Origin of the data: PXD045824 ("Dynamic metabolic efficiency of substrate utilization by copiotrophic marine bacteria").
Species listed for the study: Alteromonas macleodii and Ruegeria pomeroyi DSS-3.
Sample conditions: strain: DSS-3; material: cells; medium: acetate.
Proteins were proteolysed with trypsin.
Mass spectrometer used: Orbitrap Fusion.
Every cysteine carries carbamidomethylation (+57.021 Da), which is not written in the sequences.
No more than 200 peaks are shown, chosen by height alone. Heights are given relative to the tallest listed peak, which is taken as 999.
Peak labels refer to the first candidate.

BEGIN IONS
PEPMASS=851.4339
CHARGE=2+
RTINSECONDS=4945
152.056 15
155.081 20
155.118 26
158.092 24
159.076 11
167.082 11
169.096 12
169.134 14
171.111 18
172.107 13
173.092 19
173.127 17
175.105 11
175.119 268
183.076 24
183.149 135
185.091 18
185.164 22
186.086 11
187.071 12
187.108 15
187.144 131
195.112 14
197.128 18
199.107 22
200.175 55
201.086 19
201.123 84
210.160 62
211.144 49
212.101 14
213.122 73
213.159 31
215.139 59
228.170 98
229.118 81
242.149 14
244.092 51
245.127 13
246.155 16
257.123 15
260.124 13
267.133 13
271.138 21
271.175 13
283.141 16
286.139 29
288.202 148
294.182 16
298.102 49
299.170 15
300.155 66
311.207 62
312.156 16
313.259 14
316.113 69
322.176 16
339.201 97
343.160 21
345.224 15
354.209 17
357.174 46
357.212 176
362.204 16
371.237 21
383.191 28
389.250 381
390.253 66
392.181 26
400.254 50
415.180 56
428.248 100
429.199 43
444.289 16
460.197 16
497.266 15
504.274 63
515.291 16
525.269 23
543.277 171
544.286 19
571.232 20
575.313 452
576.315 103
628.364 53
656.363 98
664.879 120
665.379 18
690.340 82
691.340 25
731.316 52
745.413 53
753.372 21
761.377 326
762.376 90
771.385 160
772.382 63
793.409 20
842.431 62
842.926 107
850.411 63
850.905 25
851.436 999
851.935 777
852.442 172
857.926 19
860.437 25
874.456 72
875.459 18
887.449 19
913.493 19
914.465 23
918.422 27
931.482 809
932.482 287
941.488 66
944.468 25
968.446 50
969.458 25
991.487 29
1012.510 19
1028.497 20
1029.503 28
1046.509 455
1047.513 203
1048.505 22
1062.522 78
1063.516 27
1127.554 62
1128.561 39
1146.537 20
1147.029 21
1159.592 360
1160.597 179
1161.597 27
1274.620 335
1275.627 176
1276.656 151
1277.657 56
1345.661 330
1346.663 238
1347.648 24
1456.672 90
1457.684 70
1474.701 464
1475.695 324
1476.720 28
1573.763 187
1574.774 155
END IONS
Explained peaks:
y1 +R	175.119
y2 +I	288.202
y3 +T	389.250
y4 +D	504.274
y5 +A	575.313
y6 +D	690.340
y7 +A	761.377
y8 +L	874.456
y9 +G	931.482
y10 +D	1046.509
y11 +L	1159.592
y12 +D	1274.620
y13 +A	1345.661
y14 +E	1474.701
y15 +V	1573.763
b2 +KV	228.170
b3 +E	357.212
b4 +A	428.248
b5 +D	543.277
b6 +L	656.363
b7 +D	771.385
b9 +GL	941.488
b11 +AD	1127.554
y1-NH3	158.092
y2-NH3	271.175
y3-H2O	371.237
y10-H2O	1028.497
b2-H2O	210.160
b2-NH3	211.144
b3-H2O	339.201
b5-H2O	525.269
b7-H2O	753.372
a2	200.175
a4	400.254
a6	628.364
a9	913.493
precursor-H2O++	842.431
precursor-NH3++	842.926
precursor++	851.436
AD-CO internal	159.076
GL internal	171.111
EA-CO internal	173.092
EA-H2O internal	183.076
AD internal	187.071
TI-CO internal	187.144
TI-H2O internal	197.128
EA internal	201.086
VE-CO internal	201.123
TI internal	215.139
VE internal	229.118
GLA internal	242.149
LDG internal	286.139
EAD-H2O internal	298.102
VEA internal	300.155
EAD internal	316.113
DGLA internal	357.174
VEAD internal	415.180
EADL internal	429.199
y3 isotope	390.253
y5 isotope	576.315
y6 isotope	691.340
y7 isotope	762.376
b7 isotope	772.382
precursor++ isotope	851.935
precursor++ 2nd isotope	852.442
y8 isotope	875.459
y9 isotope	932.482
y10 isotope	1047.513
b11 isotope	1128.561
y11 isotope	1160.597
y11 2nd isotope	1161.597
y12 isotope	1275.627
y13 isotope	1346.663
y14 isotope	1475.695
y15 isotope	1574.774
Top candidate: KVEADLDGLADADTIR (99%)
Molecular formula: C71H120N20O28
Precursor mass error: -2.8 ppm
Cleavages seen: 15 of 15
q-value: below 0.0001
Source protein: Aldolase (SPO1886, Q5LS82)
Location: 71-86
Taxon: Ruegeria pomeroyi
Precursor neutral mass: 1700.853 Da
Order taken from the database: none